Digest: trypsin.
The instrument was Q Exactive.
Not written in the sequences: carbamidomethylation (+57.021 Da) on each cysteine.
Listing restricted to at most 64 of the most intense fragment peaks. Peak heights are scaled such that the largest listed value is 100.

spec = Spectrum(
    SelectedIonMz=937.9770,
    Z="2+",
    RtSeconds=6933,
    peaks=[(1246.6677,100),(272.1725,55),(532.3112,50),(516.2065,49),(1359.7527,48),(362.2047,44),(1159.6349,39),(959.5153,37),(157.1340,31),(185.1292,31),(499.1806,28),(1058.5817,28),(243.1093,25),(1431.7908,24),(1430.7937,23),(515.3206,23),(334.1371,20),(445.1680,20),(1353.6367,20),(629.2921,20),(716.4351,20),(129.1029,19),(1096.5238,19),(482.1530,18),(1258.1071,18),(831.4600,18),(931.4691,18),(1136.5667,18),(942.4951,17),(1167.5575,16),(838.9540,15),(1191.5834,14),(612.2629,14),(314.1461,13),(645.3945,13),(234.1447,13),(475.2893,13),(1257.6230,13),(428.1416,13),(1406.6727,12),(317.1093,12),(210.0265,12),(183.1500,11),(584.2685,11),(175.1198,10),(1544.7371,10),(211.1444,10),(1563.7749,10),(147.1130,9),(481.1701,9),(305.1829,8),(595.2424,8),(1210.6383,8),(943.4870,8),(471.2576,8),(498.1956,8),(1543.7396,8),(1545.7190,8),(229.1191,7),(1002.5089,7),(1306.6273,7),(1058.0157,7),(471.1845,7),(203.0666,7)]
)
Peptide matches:
1. SDNQALSTVQDALGLGASK | 99%
Monoisotopic mass: 1873.9381 Da
Error: +0.7 ppm
Cleavages seen: 17 of 18
Observed mass: 1873.939 Da
Residues whose order the peaks leave open: S1-D2
Annotated peaks: y1 147.1130, y2 234.1447, y3 305.1829, y4 362.2047, y5 475.2893, y6 532.3112, y7 645.3945, y8 716.4351, y9 831.4600, y10 959.5153, y11 1058.5817, y12 1159.6349, y13 1246.6677, y14 1359.7527, y15 1430.7937, b2 203.0666, b3 317.1093, b4 445.1680, b5 516.2065, b6 629.2921, y1-H2O 129.1029, y10-NH3 942.4951, y10-H2O(2+) 471.2576, b4-NH3 428.1416, b5-H2O 498.1956, b5-NH3 499.1806, b6-NH3 612.2629, internal AL-CO 157.1340, internal AL 185.1292, internal NQ 243.1093, internal NQA 314.1461, y15 isotope 1431.7908